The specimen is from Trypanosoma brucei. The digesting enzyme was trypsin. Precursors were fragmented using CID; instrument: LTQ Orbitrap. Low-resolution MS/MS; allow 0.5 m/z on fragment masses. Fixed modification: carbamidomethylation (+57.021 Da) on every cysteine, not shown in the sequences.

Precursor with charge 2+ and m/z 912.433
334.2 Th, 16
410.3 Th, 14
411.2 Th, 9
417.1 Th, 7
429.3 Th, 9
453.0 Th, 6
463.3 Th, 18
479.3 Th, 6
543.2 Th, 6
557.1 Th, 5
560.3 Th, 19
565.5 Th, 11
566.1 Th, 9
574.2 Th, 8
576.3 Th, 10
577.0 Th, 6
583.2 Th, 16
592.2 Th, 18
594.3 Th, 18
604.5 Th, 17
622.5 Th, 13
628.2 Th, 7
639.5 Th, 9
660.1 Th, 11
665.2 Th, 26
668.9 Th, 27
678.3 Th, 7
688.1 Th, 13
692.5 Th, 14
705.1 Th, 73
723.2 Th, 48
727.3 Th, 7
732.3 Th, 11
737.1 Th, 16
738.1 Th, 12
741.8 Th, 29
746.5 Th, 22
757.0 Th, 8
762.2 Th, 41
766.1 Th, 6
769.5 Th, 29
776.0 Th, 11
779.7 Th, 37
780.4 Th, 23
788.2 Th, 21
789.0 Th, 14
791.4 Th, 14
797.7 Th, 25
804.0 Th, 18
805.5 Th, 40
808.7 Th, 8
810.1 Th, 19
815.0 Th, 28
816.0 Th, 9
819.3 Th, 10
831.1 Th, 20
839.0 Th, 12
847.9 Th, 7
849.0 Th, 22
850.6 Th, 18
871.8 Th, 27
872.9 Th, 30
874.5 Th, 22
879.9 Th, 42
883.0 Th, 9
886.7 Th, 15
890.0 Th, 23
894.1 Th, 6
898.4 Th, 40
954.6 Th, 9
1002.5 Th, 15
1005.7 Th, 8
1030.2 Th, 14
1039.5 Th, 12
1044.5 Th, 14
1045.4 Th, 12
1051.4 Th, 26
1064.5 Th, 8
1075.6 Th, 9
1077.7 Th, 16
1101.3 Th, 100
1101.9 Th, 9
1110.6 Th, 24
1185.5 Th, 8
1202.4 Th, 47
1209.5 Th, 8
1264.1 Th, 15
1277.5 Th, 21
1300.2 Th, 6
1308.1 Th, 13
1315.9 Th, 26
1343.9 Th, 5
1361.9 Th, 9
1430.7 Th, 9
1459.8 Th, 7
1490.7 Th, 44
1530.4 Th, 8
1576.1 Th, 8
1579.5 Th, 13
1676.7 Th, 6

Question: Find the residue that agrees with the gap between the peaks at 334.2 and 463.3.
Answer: The spacing of 129.1 matches glutamate (E), whose residue mass is 129.0.

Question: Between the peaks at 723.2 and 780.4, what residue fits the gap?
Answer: The gap equals 57.2 and corresponds to glycine (G), which has a residue mass of 57.0.

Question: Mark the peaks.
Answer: {"334.2": "y2 +WE", "463.3": "y3 +E", "665.2": "y5 +TT", "819.3": "y7 +PG", "1044.5": "y9 +KP", "1101.3": "y10 +G", "1202.4": "y11 +T", "1430.7": "y13 +DL", "723.2": "b6", "780.4": "b7 +G", "1490.7": "b14", "1676.7": "b15 +W", "1185.5": "y11-NH3", "762.2": "b7-H2O", "594.3": "a5"}

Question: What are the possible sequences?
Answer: {"VMYDLTGKPPGTTEWE": "99%"}

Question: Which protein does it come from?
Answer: GMP synthase (glutamine-hydrolyzing) (Tb07.43M14.550, Q57V01), residues 643 to 658.

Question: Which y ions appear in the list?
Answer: y2, y3, y5, y7, y9, y10, y11 and y13.

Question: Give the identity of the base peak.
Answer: The ion at m/z 1101.3 is y10, corresponding to the last 10 residues (GKPPGTTEWE), charge 1+.

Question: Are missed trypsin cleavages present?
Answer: Missed sites: 0.